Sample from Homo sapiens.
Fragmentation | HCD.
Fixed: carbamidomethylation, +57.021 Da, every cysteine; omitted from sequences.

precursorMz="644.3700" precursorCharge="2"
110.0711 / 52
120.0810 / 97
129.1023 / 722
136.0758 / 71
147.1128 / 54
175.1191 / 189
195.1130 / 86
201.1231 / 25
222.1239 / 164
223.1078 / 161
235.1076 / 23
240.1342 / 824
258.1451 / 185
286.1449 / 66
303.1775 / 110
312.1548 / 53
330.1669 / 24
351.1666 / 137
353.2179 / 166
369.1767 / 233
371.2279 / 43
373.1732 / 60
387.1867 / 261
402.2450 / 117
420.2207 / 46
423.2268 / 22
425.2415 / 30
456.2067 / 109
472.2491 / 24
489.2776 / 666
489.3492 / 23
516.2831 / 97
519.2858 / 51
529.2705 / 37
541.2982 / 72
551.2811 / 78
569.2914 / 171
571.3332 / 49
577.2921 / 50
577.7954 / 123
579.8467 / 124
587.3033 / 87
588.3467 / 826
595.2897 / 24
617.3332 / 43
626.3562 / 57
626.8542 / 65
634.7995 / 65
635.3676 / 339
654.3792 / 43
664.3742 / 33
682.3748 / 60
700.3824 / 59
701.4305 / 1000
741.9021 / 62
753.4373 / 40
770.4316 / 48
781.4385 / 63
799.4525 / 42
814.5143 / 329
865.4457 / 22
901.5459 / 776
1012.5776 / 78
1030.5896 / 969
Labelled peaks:
m/z 175.1191: y1
m/z 303.1775: y2
m/z 402.2450: y3
m/z 489.2776: y4
m/z 588.3467: y5
m/z 701.4305: y6
m/z 814.5143: y7
m/z 901.5459: y8
m/z 1030.5896: y9
m/z 579.8467: y10++
m/z 258.1451: b2
m/z 387.1867: b3
m/z 587.3033: b5
m/z 700.3824: b6
m/z 799.4525: b7
m/z 472.2491: y4-NH3
m/z 1012.5776: y9-H2O
m/z 571.3332: y10-NH3++
m/z 240.1342: b2-H2O
m/z 369.1767: b3-H2O
m/z 456.2067: b4-H2O
m/z 569.2914: b5-H2O
m/z 682.3748: b6-H2O
m/z 781.4385: b7-H2O
m/z 635.3676: precursor-H2O++
m/z 201.1231: int(SL)
m/z 312.1548: int(ESL-H2O)
m/z 330.1669: int(ESL)
Best hit: EKESLLVSVQR (99%)
Chemical formula: C55H98N16O19 | Calculated mass: 1286.7194 Da | Intensity explained: 72% | Protein: Nuclear distribution protein nudE-like 1 (NDEL1, Q9GZM8) | Position in protein: 159-169 | Organism: Homo sapiens | Precursor neutral mass: 1286.725 Da | Order not fixed by the main ion series: none